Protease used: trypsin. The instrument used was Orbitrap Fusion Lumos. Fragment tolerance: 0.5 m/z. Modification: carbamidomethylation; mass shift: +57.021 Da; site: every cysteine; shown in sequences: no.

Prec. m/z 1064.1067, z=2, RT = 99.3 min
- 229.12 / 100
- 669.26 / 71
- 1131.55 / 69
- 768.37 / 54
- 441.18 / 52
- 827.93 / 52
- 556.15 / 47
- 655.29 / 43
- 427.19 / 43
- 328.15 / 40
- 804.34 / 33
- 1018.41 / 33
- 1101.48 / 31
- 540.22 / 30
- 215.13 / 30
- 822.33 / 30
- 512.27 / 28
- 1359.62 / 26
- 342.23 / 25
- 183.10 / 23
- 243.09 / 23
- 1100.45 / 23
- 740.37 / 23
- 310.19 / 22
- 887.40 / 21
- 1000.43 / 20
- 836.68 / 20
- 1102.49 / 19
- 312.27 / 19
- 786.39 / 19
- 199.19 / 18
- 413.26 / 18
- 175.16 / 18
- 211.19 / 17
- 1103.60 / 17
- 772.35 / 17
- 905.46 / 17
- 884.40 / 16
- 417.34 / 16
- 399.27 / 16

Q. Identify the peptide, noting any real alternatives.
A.
1. LPTEVEVPVIGGHSGVTILPL, near certain

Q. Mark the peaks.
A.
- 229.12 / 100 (y2+)
- 669.26 / 71 (b6+)
- 1131.55 / 69 (?)
- 768.37 / 54 (b7+)
- 441.18 / 52 (b4+)
- 827.93 / 52 (?)
- 556.15 / 47 (y5+)
- 655.29 / 43 (y6+)
- 427.19 / 43 (?)
- 328.15 / 40 (?)
- 804.34 / 33 (?)
- 1018.41 / 33 (?)
- 1101.48 / 31 (?)
- 540.22 / 30 (b5+)
- 215.13 / 30 (?)
- 822.33 / 30 (?)
- 512.27 / 28 (a5+)
- 1359.62 / 26 (y14+)
- 342.23 / 25 (y3+)
- 183.10 / 23 (a2+)
- 243.09 / 23 (?)
- 1100.45 / 23 (?)
- 740.37 / 23 (a7+)
- 310.19 / 22 (?)
- 887.40 / 21 (?)
- 1000.43 / 20 (?)
- 836.68 / 20 (?)
- 1102.49 / 19 (?)
- 312.27 / 19 (b3+)
- 786.39 / 19 (b16++)
- 199.19 / 18 (?)
- 413.26 / 18 (a4+)
- 175.16 / 18 (?)
- 211.19 / 17 (b2+)
- 1103.60 / 17 (?)
- 772.35 / 17 (?)
- 905.46 / 17 (?)
- 884.40 / 16 (?)
- 417.34 / 16 (?)
- 399.27 / 16 (?)

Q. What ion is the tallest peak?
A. The ion y2+ accounts for m/z 229.12: the last 2 residues (PL), charge 1+.

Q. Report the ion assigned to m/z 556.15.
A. The ion y5+ gives the peak at m/z 556.15; it corresponds to the last 5 residues (TILPL), charge 1+.

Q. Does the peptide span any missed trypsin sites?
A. None present.